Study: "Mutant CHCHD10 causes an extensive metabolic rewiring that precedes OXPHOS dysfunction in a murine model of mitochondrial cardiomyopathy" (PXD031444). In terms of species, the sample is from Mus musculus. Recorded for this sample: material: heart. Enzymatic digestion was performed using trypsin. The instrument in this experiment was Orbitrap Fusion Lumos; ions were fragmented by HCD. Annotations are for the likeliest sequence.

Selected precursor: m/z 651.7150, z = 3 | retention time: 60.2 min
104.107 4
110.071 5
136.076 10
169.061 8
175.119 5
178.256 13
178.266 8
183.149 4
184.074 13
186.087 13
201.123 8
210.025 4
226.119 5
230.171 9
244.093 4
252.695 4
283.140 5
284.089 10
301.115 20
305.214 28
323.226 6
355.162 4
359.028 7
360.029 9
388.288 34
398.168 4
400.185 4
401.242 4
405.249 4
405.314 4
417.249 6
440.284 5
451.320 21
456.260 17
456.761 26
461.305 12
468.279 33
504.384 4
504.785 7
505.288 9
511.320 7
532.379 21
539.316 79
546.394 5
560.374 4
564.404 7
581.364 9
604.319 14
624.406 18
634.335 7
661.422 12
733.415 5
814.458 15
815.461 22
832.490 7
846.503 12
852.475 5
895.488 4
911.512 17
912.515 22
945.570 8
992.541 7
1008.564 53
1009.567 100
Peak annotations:
  175.119 y1 +R
  604.319 y5
  814.458 y7 +PL
  911.512 y8 +P
  456.260 y8^2
  1008.564 y9 +P
  504.785 y9^2
  186.087 b2 +GQ
  301.115 b3 +D
  846.503 b5 +IK(tmtpro)
  945.570 b6 +V
  169.061 b2-NH3
  284.089 b3-NH3
  405.249 internal PPPL
  661.422 internal DIK(tmtpro)
  305.214 intact tag
  505.288 y9^2 isotope
Putative IDs:
1. GQDIK(tmtpro)VPPPLPQFGR 0.99
Mods: a TMTpro tag on K5; Formula: C84[13C]7H146N22[15N]2O23; Cleavages seen: 8 of 14; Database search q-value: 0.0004; Source protein: Creatine kinase S-type, mitochondrial (Ckmt2, Q6P8J7); Location: 404-418; Protein's organism: Mus musculus; Observed mass: 1952.123 Da; Order not fixed by the main ion series: G1-Q2, I4-K5, P9-L10, P11-G14